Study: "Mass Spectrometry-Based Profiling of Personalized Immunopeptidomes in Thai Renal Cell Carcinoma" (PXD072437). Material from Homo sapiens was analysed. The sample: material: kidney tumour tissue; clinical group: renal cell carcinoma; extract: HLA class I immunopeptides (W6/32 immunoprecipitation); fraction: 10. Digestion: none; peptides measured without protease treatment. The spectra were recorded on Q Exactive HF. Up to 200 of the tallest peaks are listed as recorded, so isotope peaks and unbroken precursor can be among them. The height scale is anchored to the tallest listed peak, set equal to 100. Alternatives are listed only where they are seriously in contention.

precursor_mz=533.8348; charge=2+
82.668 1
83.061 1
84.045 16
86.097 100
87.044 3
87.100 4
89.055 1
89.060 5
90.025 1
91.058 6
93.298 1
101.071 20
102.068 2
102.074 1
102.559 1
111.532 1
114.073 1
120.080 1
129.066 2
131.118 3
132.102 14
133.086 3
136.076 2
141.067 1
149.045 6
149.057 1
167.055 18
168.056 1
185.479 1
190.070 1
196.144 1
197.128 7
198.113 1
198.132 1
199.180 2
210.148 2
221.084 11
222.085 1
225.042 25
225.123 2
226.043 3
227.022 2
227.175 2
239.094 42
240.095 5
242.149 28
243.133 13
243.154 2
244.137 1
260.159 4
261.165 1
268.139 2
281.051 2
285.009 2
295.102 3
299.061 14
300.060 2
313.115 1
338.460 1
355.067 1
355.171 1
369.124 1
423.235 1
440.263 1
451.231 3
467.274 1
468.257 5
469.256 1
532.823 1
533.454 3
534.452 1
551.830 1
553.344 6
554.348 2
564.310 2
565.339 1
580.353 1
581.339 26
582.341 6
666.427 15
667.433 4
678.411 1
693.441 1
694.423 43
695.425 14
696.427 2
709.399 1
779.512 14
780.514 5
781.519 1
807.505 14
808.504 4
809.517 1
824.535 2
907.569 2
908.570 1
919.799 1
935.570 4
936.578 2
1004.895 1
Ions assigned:
| m/z | ion |
|---|---|
| 132.102 | y1 +L |
| 260.159 | y2 +Q |
| 268.139 | b2 +[-17.0265]-QR |
| 355.171 | b3 +S |
| 468.257 | b4 +L |
| 581.339 | b5 +L |
| 694.423 | b6 +L |
| 807.505 | b7 +L |
| 935.570 | b8 +Q |
| 242.149 | y2-H2O |
| 243.133 | y2-NH3 |
| 451.231 | b4-NH3 |
| 564.310 | b5-NH3 |
| 84.045 | a1 |
| 440.263 | a4 |
| 553.344 | a5 |
| 666.427 | a6 |
| 779.512 | a7 |
| 907.569 | a8 |
| 199.180 | int(LL-CO) |
| 227.175 | int(LL) |
| 86.097 | immonium L/I |
| 101.071 | immonium Q |
| 87.100 | immonium L/I M+1 |
| 102.074 | immonium Q M+1 |
| 243.154 | y2-H2O M+1 |
| 244.137 | y2-NH3 M+1 |
| 261.165 | y2 M+1 |
| 469.256 | b4 M+1 |
| 554.348 | a5 M+1 |
| 582.341 | b5 M+1 |
| 667.433 | a6 M+1 |
| 695.425 | b6 M+1 |
| 696.427 | b6 M+2 |
| 780.514 | a7 M+1 |
| 781.519 | a7 M+2 |
| 808.504 | b7 M+1 |
| 908.570 | a8 M+1 |
| 936.578 | b8 M+1 |
Candidate: [-17.0265]-QRSLLLLQL (confident)
Chemical formula: C49H87N13O13
Mass error: +0.4 ppm
Intensity explained: 65%
Neutral mass: 1065.655 Da